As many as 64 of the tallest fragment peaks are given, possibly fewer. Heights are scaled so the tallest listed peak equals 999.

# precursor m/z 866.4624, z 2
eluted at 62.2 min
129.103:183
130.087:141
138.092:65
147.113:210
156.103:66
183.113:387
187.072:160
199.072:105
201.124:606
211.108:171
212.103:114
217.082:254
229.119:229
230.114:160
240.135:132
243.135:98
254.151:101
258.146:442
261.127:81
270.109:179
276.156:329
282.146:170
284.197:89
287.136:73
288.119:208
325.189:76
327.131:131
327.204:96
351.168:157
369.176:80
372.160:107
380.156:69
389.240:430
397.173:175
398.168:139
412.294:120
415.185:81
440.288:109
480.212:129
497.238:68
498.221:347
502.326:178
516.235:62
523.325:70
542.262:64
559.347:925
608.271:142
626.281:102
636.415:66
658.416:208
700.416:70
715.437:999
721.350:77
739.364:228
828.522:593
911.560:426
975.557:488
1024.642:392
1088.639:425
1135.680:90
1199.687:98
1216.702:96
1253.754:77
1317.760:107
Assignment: EVADTQLM(ox)LGVGLIEK [99%]
Modified residues: oxidation on M8
Mass error: -1.3 ppm
Backbone bonds with an ion: 13 of 15
From protein: DENN domain-containing protein 10 (DENND10, Q8TCE6)
Position in protein: 5-20
Annotated peaks: 129.10 is y1-H2O+ | 130.09 is y1-NH3+ | 147.11 is y1+ | 187.07 is internal AD | 199.07 is internal DT-H2O | 201.12 is a2+ | 211.11 is b2-H2O+ | 212.10 is internal TQ-H2O | 217.08 is internal DT | 229.12 is b2+ | 230.11 is internal TQ | 243.14 is internal IE | 258.15 is y2-H2O+ | 261.13 is internal LM(ox) | 270.11 is internal ADT-H2O | 276.16 is y2+ | 282.15 is b3-H2O+ | 284.20 is internal GLI | 288.12 is internal ADT | 327.20 is internal LGVG | 389.24 is y3+ | 397.17 is b4-H2O+ | 415.19 is b4+ | 498.22 is b5-H2O+ | 502.33 is y4+ | 516.24 is b5+ | 559.35 is y5+ | 626.28 is b6-H2O+ | 658.42 is y6+ | 715.44 is y7+ | 739.36 is b7-H2O+ | 828.52 is y8+ | 911.56 is y9-CH4SO+ | 975.56 is y9+ | 1024.64 is y10-CH4SO+ | 1088.64 is y10+ | 1216.70 is y11+ | 1253.75 is y12-CH4SO+ | 1317.76 is y12+

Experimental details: The sample was prepared from Homo sapiens. Fragmentation = HCD.